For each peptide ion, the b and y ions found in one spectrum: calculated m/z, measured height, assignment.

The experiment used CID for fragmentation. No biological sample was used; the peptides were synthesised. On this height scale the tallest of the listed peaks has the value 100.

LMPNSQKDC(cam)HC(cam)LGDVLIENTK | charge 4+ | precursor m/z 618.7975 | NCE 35
245.132 Th / 9 (b2)
246.127 Th / 2 (y4^2)
248.160 Th / 1 (y2)
302.669 Th / 8 (y5^2)
342.185 Th / 1 (b3)
359.211 Th / 12 (y6^2)
362.203 Th / 3 (y3)
400.210 Th / 2 (b7^2)
404.515 Th / 1 (b10^3)
408.745 Th / 3 (y7^2)
456.228 Th / 1 (b4)
457.724 Th / 1 (b8^2)
457.858 Th / 1 (b11^3)
466.258 Th / 1 (y8^2)
491.246 Th / 28 (y4)
494.769 Th / 1 (y9^2)
495.553 Th / 1 (b12^3)
514.560 Th / 2 (b13^3)
520.250 Th / 2 (y13^3)
537.739 Th / 3 (b9^2)
543.260 Th / 4 (b5)
551.311 Th / 5 (y10^2)
552.902 Th / 6 (b14^3)
585.925 Th / 28 (b15^3)
601.291 Th / 16 (y15^3)
604.330 Th / 59 (y5)
606.268 Th / 11 (b10^2)
623.620 Th / 3 (b16^3)
631.326 Th / 1 (y11^2)
661.315 Th / 11 (b17^3)
671.318 Th / 3 (b6)
672.987 Th / 1 (y17^3)
686.284 Th / 1 (b11^2)
699.856 Th / 2 (y12^2)
704.329 Th / 3 (b18^3)
717.414 Th / 18 (y6)
742.826 Th / 6 (b12^2)
779.871 Th / 2 (y13^2)
787.033 Th / 3 (y20^3)
799.413 Th / 2 (b7)
816.483 Th / 1 (y7)
828.850 Th / 29 (b14^2)
837.385 Th / 1 (y14^2)
878.384 Th / 100 (b15^2)
901.432 Th / 1 (y15^2)
914.440 Th / 1 (b8)
931.509 Th / 1 (y8)
965.461 Th / 1 (y16^2)
988.531 Th / 1 (y9)
1008.977 Th / 1 (y17^2)
1055.990 Th / 1 (b18^2)
1065.999 Th / 1 (y18^2)
1074.471 Th / 1 (b9)
1113.011 Th / 1 (b19^2)
1114.525 Th / 1 (y19^2)

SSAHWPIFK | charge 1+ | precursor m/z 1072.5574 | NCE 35
383.167 Th / 11 (b4)
407.265 Th / 1 (y3)
504.318 Th / 86 (y4)
569.247 Th / 100 (b5)
666.299 Th / 10 (b6)
690.397 Th / 35 (y5)
779.383 Th / 25 (b7)
827.456 Th / 15 (y6)
898.493 Th / 21 (y7)
926.452 Th / 69 (b8)
985.525 Th / 2 (y8)

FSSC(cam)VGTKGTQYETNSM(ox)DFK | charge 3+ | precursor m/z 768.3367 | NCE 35
235.108 Th / 4 (b2)
294.181 Th / 16 (y2)
322.140 Th / 2 (b3)
322.141 Th / 2 (y5^2)
379.163 Th / 4 (y6^2)
409.208 Th / 9 (y3)
429.687 Th / 7 (y7^2)
434.205 Th / 6 (b8^2)
482.170 Th / 10 (b4)
494.208 Th / 5 (y8^2)
513.240 Th / 2 (b10^2)
556.244 Th / 13 (y4)
575.740 Th / 16 (y9^2)
577.269 Th / 25 (b11^2)
581.239 Th / 22 (b5)
638.260 Th / 5 (b6)
639.769 Th / 15 (y10^2)
643.276 Th / 22 (y5)
658.801 Th / 13 (b12^2)
690.293 Th / 27 (y11^2)
718.804 Th / 15 (y12^2)
723.322 Th / 43 (b13^2)
757.319 Th / 63 (y6)
782.851 Th / 8 (y13^2)
830.867 Th / 15 (b15^2)
833.375 Th / 18 (y14^2)
858.366 Th / 78 (y7)
867.403 Th / 8 (b8)
911.420 Th / 60 (y16^2)
924.424 Th / 6 (b9)
947.901 Th / 5 (b17^2)
987.409 Th / 40 (y8)
991.435 Th / 40 (y17^2)
1005.414 Th / 28 (b18^2)
1025.472 Th / 19 (b10)
1034.951 Th / 100 (y18^2)
1078.949 Th / 28 (b19^2)
1150.472 Th / 34 (y9)
1153.531 Th / 19 (b11)
1278.531 Th / 2 (y10)
1316.594 Th / 6 (b12)
1436.600 Th / 1 (y12)
1445.637 Th / 1 (b13)
1546.684 Th / 1 (b14)

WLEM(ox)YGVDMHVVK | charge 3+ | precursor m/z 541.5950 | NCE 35
173.128 Th / 1 (y3^2)
241.658 Th / 1 (y4^2)
246.181 Th / 4 (y2)
300.171 Th / 11 (b2)
307.178 Th / 10 (y5^2)
345.250 Th / 3 (y3)
364.692 Th / 10 (y6^2)
414.226 Th / 4 (y7^2)
429.213 Th / 3 (b3)
442.737 Th / 15 (y8^2)
482.309 Th / 6 (y4)
524.268 Th / 22 (y9^2)
576.249 Th / 3 (b4)
597.786 Th / 21 (y10^2)
613.349 Th / 9 (y5)
639.768 Th / 3 (b10^2)
662.307 Th / 100 (y11^2)
689.302 Th / 6 (b11^2)
718.849 Th / 49 (y12^2)
728.376 Th / 26 (y6)
738.836 Th / 11 (b12^2)
739.312 Th / 11 (b5)
796.333 Th / 6 (b6)
827.444 Th / 5 (y7)
884.466 Th / 4 (y8)
895.402 Th / 1 (b7)
1010.429 Th / 2 (b8)
1047.529 Th / 3 (y9)
1141.469 Th / 1 (b9)
1194.565 Th / 1 (y10)
1278.528 Th / 1 (b10)
1377.597 Th / 1 (b11)

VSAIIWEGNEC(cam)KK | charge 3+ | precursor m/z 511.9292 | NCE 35
147.113 Th / 1 (y1)
187.108 Th / 7 (b2)
218.123 Th / 1 (y3^2)
258.145 Th / 2 (b3)
275.208 Th / 1 (y2)
282.644 Th / 1 (y4^2)
339.666 Th / 1 (y5^2)
368.176 Th / 1 (y6^2)
371.229 Th / 4 (b4)
432.698 Th / 1 (y7^2)
435.238 Th / 3 (y3)
484.313 Th / 3 (b5)
525.737 Th / 7 (y8^2)
582.279 Th / 24 (y9^2)
638.821 Th / 19 (y10^2)
670.392 Th / 1 (b6)
674.340 Th / 100 (y11^2)
678.324 Th / 1 (y5)
717.856 Th / 66 (y12^2)
735.345 Th / 1 (y6)
799.435 Th / 1 (b7)
856.456 Th / 1 (b8)
864.388 Th / 1 (y7)
1050.467 Th / 1 (y8)

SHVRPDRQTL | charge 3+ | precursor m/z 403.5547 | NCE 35
132.102 Th / 1 (y1)
225.098 Th / 19 (b2)
233.150 Th / 1 (y2)
240.638 Th / 2 (b4^2)
259.158 Th / 1 (y4^2)
289.164 Th / 1 (b5^2)
316.672 Th / 1 (y5^2)
324.167 Th / 3 (b3)
346.677 Th / 2 (b6^2)
365.198 Th / 2 (y6^2)
424.728 Th / 1 (b7^2)
443.249 Th / 8 (y7^2)
480.268 Th / 1 (b4)
488.757 Th / 1 (b8^2)
492.783 Th / 100 (y8^2)
517.309 Th / 3 (y4)
561.312 Th / 4 (y9^2)
632.336 Th / 1 (y5)
692.347 Th / 1 (b6)
729.389 Th / 2 (y6)
848.449 Th / 1 (b7)

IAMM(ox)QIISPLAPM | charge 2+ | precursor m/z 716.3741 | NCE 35
247.111 Th / 37 (y2)
316.169 Th / 1 (b3)
318.148 Th / 9 (y3)
431.232 Th / 1 (y4)
463.204 Th / 1 (b4)
528.285 Th / 29 (y5)
591.263 Th / 5 (b5)
615.317 Th / 79 (y6)
704.347 Th / 11 (b6)
728.401 Th / 5 (y7)
817.431 Th / 87 (b7)
841.485 Th / 6 (y8)
904.463 Th / 23 (b8)
969.544 Th / 1 (y9)
1001.516 Th / 1 (b9)
1114.600 Th / 19 (b10)
1116.579 Th / 1 (y10)
1185.637 Th / 100 (b11)
1247.620 Th / 1 (y11)
1282.690 Th / 1 (b12)

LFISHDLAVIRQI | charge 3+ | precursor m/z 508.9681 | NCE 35
260.160 Th / 3 (y2)
261.160 Th / 16 (b2)
265.176 Th / 8 (y4^2)
314.711 Th / 32 (y5^2)
350.229 Th / 7 (y6^2)
357.184 Th / 2 (b6^2)
374.244 Th / 2 (b3)
406.771 Th / 1 (y7^2)
413.727 Th / 10 (b7^2)
416.262 Th / 32 (y3)
449.245 Th / 32 (b8^2)
461.276 Th / 2 (b4)
464.285 Th / 3 (y8^2)
498.779 Th / 26 (b9^2)
529.346 Th / 90 (y4)
532.814 Th / 4 (y9^2)
555.321 Th / 12 (b10^2)
576.330 Th / 12 (y10^2)
598.335 Th / 2 (b5)
628.414 Th / 48 (y5)
632.872 Th / 100 (y11^2)
633.372 Th / 99 (b11^2)
697.401 Th / 31 (b12^2)
699.451 Th / 16 (y6)
706.406 Th / 21 (y12^2)
713.362 Th / 4 (b6)
812.535 Th / 2 (y7)
826.446 Th / 8 (b7)
897.483 Th / 35 (b8)
927.562 Th / 1 (y8)
996.551 Th / 10 (b9)

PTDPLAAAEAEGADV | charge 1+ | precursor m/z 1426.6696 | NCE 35
490.214 Th / 2 (y5)
524.271 Th / 3 (b5)
561.251 Th / 1 (y6)
595.309 Th / 9 (b6)
666.346 Th / 20 (b7)
690.294 Th / 2 (y7)
737.383 Th / 22 (b8)
761.331 Th / 3 (y8)
832.368 Th / 5 (y9)
866.425 Th / 42 (b9)
903.405 Th / 5 (y10)
937.463 Th / 37 (b10)
1016.490 Th / 1 (y11)
1066.505 Th / 66 (b11)
1113.542 Th / 29 (y12)
1123.527 Th / 21 (b12)
1194.564 Th / 62 (b13)
1228.569 Th / 2 (y13)
1309.591 Th / 100 (b14)
1329.617 Th / 1 (y14)

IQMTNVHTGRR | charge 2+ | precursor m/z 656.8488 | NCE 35
242.150 Th / 21 (b2)
313.678 Th / 2 (y5^2)
331.220 Th / 3 (y2)
363.212 Th / 2 (y6^2)
373.190 Th / 17 (b3)
388.242 Th / 5 (y3)
420.233 Th / 7 (y7^2)
463.232 Th / 6 (b8^2)
470.757 Th / 12 (y8^2)
474.238 Th / 3 (b4)
489.289 Th / 13 (y4)
536.277 Th / 24 (y9^2)
569.793 Th / 10 (b10^2)
588.281 Th / 7 (b5)
600.307 Th / 23 (y10^2)
626.348 Th / 100 (y5)
687.349 Th / 11 (b6)
725.417 Th / 6 (y6)
824.408 Th / 13 (b7)
839.459 Th / 4 (y7)
925.456 Th / 18 (b8)
940.507 Th / 5 (y8)
982.477 Th / 4 (b9)
1071.548 Th / 6 (y9)
1138.579 Th / 47 (b10)
1199.606 Th / 1 (y10)

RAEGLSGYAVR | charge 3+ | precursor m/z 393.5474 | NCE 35
173.116 Th / 3 (y3^2)
175.119 Th / 6 (y1)
207.608 Th / 1 (b4^2)
228.146 Th / 3 (b2)
254.648 Th / 22 (y4^2)
264.150 Th / 9 (b5^2)
274.187 Th / 32 (y2)
283.158 Th / 47 (y5^2)
307.666 Th / 51 (b6^2)
326.674 Th / 94 (y6^2)
336.177 Th / 19 (b7^2)
345.224 Th / 100 (y3)
357.188 Th / 4 (b3)
411.727 Th / 1 (y8^2)
414.210 Th / 22 (b4)
417.709 Th / 39 (b8^2)
453.227 Th / 38 (b9^2)
476.248 Th / 4 (y9^2)
502.762 Th / 8 (b10^2)
508.288 Th / 49 (y4)
527.294 Th / 72 (b5)
565.309 Th / 43 (y5)
614.326 Th / 31 (b6)
652.341 Th / 20 (y6)
671.347 Th / 23 (b7)
765.425 Th / 1 (y7)
834.410 Th / 1 (b8)
905.448 Th / 1 (b9)

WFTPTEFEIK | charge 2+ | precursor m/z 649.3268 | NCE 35
260.197 Th / 5 (y2)
333.179 Th / 1 (y5^2)
334.155 Th / 27 (b2)
383.703 Th / 1 (y6^2)
389.239 Th / 3 (y3)
432.229 Th / 2 (y7^2)
435.203 Th / 37 (b3)
482.753 Th / 11 (y8^2)
532.255 Th / 1 (b4)
536.308 Th / 6 (y4)
556.287 Th / 1 (y9^2)
633.303 Th / 1 (b5)
665.350 Th / 1 (y5)
762.346 Th / 1 (b6)
766.398 Th / 2 (y6)
863.451 Th / 75 (y7)
909.414 Th / 1 (b7)
964.499 Th / 100 (y8)
1038.457 Th / 3 (b8)
1111.567 Th / 5 (y9)
1151.541 Th / 2 (b9)

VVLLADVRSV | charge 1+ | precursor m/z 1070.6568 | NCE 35
312.228 Th / 1 (b3)
361.219 Th / 11 (y3)
425.312 Th / 5 (b4)
460.288 Th / 100 (y4)
496.349 Th / 3 (b5)
575.315 Th / 6 (y5)
611.376 Th / 8 (b6)
646.352 Th / 3 (y6)
710.445 Th / 6 (b7)
759.436 Th / 5 (y7)
866.546 Th / 33 (b8)
872.520 Th / 3 (y8)
953.578 Th / 29 (b9)
971.588 Th / 73 (y9)